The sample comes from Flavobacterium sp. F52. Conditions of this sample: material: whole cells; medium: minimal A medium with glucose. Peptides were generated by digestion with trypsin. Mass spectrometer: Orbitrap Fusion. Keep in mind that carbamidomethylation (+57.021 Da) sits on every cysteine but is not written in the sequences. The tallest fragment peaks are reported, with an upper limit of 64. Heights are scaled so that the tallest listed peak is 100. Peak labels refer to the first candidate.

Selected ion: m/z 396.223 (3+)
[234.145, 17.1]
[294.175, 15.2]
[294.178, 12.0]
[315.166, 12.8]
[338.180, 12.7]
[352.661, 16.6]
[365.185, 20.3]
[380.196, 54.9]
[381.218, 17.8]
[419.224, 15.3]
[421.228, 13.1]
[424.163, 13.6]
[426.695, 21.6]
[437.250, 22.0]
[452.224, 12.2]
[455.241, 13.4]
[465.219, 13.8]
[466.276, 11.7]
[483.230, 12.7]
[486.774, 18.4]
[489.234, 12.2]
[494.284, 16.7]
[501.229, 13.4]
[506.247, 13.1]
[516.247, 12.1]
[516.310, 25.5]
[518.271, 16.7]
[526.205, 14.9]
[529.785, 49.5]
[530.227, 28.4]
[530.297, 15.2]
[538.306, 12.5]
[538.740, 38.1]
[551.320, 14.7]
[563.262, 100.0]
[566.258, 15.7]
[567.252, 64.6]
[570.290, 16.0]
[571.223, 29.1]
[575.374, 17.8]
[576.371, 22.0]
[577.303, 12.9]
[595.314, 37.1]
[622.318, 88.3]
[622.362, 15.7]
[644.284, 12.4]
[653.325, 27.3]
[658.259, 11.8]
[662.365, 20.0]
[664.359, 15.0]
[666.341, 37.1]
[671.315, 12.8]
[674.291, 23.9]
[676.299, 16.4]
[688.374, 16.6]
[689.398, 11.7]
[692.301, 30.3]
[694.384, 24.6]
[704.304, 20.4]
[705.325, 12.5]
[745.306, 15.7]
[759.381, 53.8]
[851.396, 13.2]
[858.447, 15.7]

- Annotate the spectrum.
  234.145 [y2 +SK]; 365.185 [y3 +M]; 622.318 [y6 +GTV]; 759.381 [y7 +H]; 380.196 [y7 2+]; 858.447 [y8 +V]; 529.785 [y10 2+ +SL]; 622.362 [b6]; 437.250 [SLVH internal]

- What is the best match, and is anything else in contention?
  KSLVHGTVMSK
Match probability: 99%
Runners-up: none

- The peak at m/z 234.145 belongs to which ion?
  m/z 234.145, ion y2, the last 2 residues (SK), charge 1+.